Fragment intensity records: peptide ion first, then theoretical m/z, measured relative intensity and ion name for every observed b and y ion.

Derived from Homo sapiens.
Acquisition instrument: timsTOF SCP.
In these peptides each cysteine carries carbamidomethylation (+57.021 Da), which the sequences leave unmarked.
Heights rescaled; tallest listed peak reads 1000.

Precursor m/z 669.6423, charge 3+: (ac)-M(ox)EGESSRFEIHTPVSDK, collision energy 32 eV
    349.172 = 412 [y3]
    376.117 = 130 [b3]
    392.203 = 634 [y7++]
    448.240 = 194 [y4]
    448.745 = 380 [y8++]
    505.160 = 394 [b4]
    545.293 = 1000 [y5]
    646.341 = 616 [y6]
    681.293 = 458 [b11++]
    708.367 = 481 [y12++]
    731.817 = 431 [b12++]
    751.884 = 273 [y13++]
    780.343 = 486 [b13++]
    783.400 = 227 [y7]
    816.405 = 621 [y14++]
    829.878 = 417 [b14++]
    844.916 = 495 [y15++]
    896.484 = 444 [y8]
    909.437 = 523 [y16++]
    930.907 = 504 [b16++]
    982.393 = 46 [b8]
    1111.436 = 46 [b9]
    1172.595 = 384 [y10]
    1224.520 = 153 [b10]

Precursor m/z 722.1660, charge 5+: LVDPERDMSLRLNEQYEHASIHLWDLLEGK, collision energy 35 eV
    328.187 = 244 [b3]
    333.177 = 632 [y3]
    446.261 = 458 [y4]
    478.729 = 652 [b8++]
    487.271 = 617 [y8++]
    559.345 = 612 [y5]
    674.372 = 343 [y6]
    691.377 = 1000 [y12++]
    759.907 = 612 [y13++]
    824.428 = 408 [y14++]
    825.410 = 254 [b7]
    860.451 = 323 [y7]
    898.952 = 512 [b15++]
    973.535 = 114 [y8]
    980.483 = 696 [b16++]
    1045.005 = 866 [b17++]
    1110.594 = 104 [y9]
    1149.053 = 428 [b19++]

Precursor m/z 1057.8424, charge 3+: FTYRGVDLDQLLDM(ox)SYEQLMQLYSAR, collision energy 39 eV
    333.188 = 1000 [y3]
    496.251 = 527 [y4]
    555.292 = 306 [y9++]
    568.288 = 169 [b4]
    598.291 = 251 [b10++]
    609.336 = 216 [y5]
    654.833 = 254 [b11++]
    724.378 = 147 [b6]
    737.394 = 420 [y6]
    768.888 = 311 [b13++]
    842.406 = 25 [b14++]
    868.435 = 112 [y7]
    875.892 = 269 [y14++]
    952.489 = 102 [b8]
    981.519 = 144 [y8]
    1096.004 = 234 [b18++]
    1109.577 = 184 [y9]
    1152.546 = 229 [b19++]
    1195.574 = 137 [b10]
    1218.067 = 246 [b20++]
    1238.620 = 22 [y10]
    1282.096 = 129 [b21++]
    1308.658 = 192 [b11]
    1338.638 = 221 [b22++]
    1488.715 = 164 [y12]

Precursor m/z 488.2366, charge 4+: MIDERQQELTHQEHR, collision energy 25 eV
    245.132 = 220 [b2]
    312.178 = 295 [y2]
    323.155 = 21 [b5++]
    353.673 = 312 [y5++]
    360.159 = 225 [b3]
    404.196 = 68 [y6++]
    441.220 = 330 [y3]
    460.738 = 262 [y7++]
    489.201 = 337 [b4]
    525.260 = 199 [y8++]
    569.279 = 1000 [y4]
    572.277 = 185 [b9++]
    589.289 = 66 [y9++]
    622.801 = 274 [b10++]
    706.338 = 178 [y5]
    731.369 = 312 [y11++]
    755.359 = 312 [b12++]
    773.361 = 77 [b6]
    795.890 = 234 [y12++]
    807.386 = 143 [y6]
    853.404 = 183 [y13++]
    901.420 = 199 [b7]
    920.470 = 187 [y7]

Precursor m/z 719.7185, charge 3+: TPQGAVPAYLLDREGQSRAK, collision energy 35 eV
    384.188 = 779 [b4]
    455.225 = 610 [b5]
    466.257 = 581 [y8++]
    554.293 = 529 [b6]
    589.342 = 588 [y5]
    718.386 = 154 [y12++]
    802.431 = 721 [y14++]
    851.965 = 713 [y15++]
    887.484 = 956 [y16++]
    915.995 = 1000 [y17++]
    980.024 = 779 [y18++]
    1028.550 = 574 [y19++]

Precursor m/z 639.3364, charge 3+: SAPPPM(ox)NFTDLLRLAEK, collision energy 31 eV
    460.277 = 565 [y4]
    616.378 = 503 [y5]
    660.370 = 516 [y11++]
    729.462 = 87 [y6]
    782.414 = 416 [y13++]
    830.940 = 851 [y14++]
    879.466 = 1000 [y15++]

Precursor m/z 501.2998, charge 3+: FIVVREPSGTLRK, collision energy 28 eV
    261.160 = 185 [b2]
    303.214 = 136 [y2]
    522.301 = 165 [y9++]
    571.836 = 235 [y10++]
    574.367 = 141 [y5]
    621.370 = 1000 [y11++]
    661.399 = 90 [y6]
    677.912 = 172 [y12++]
    678.393 = 128 [b12++]
    758.452 = 28 [y7]
    887.495 = 107 [y8]

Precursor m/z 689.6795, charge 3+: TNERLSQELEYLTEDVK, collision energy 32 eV
    216.098 = 287 [b2]
    246.181 = 462 [y2]
    345.140 = 291 [b3]
    352.695 = 455 [y6++]
    361.208 = 255 [y3]
    415.212 = 407 [b7++]
    434.227 = 542 [y7++]
    479.733 = 625 [b8++]
    490.251 = 589 [y4]
    501.242 = 294 [b4]
    536.275 = 647 [b9++]
    555.290 = 571 [y9++]
    591.298 = 1000 [y5]
    600.796 = 287 [b10++]
    614.326 = 462 [b5]
    682.328 = 334 [b11++]
    683.840 = 396 [y11++]
    701.358 = 418 [b6]
    704.383 = 523 [y6]
    738.870 = 360 [b12++]
    789.394 = 280 [b13++]
    829.416 = 225 [b7]
    867.446 = 429 [y7]
    926.470 = 404 [y15++]
    958.459 = 182 [b8]
    983.492 = 196 [y16++]
    996.488 = 793 [y8]
    1071.543 = 309 [b9]
    1109.573 = 215 [y9]
    1200.585 = 189 [b10]
    1363.649 = 146 [b11]

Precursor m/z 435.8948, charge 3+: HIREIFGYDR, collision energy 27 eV
    251.150 = 516 [b2]
    268.651 = 312 [b4++]
    290.146 = 530 [y2]
    398.727 = 591 [b6++]
    407.251 = 153 [b3]
    427.238 = 460 [b7++]
    453.209 = 460 [y3]
    510.231 = 409 [y4]
    528.267 = 721 [y8++]
    584.809 = 1000 [y9++]
    649.378 = 195 [b5]
    657.299 = 498 [y5]
    770.383 = 405 [y6]
    796.446 = 181 [b6]

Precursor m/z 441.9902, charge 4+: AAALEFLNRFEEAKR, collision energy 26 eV
    303.214 = 541 [y2]
    456.245 = 596 [b5]
    503.294 = 584 [y4]
    525.278 = 478 [y8++]
    581.820 = 1000 [y9++]
    632.336 = 124 [y5]
    655.354 = 764 [y10++]
    719.875 = 863 [y11++]
    776.418 = 851 [y12++]
    779.405 = 242 [y6]

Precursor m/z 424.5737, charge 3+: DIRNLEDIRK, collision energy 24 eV
    385.219 = 483 [b3]
    387.229 = 590 [y6++]
    416.298 = 342 [y3]
    499.262 = 1000 [b4]
    522.301 = 775 [y8++]
    531.325 = 400 [y4]
    563.304 = 366 [b9++]
    612.346 = 273 [b5]
    660.367 = 595 [y5]
    741.389 = 234 [b6]
    856.416 = 322 [b7]
    887.495 = 342 [y7]

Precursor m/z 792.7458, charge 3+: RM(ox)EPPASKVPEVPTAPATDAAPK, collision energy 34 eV
    314.150 = 563 [b5++]
    393.184 = 602 [b7++]
    433.186 = 369 [b3]
    457.232 = 487 [b8++]
    506.766 = 1000 [b9++]
    520.275 = 322 [y11++]
    669.348 = 462 [b12++]
    682.856 = 695 [y14++]
    698.329 = 377 [b6]
    770.404 = 305 [y8]
    785.361 = 186 [b7]
    839.954 = 377 [y17++]
    841.441 = 373 [y9]
    913.456 = 242 [b8]
    972.525 = 267 [y20++]
    1012.524 = 254 [b9]
    1039.542 = 119 [y11]
    1138.610 = 144 [y12]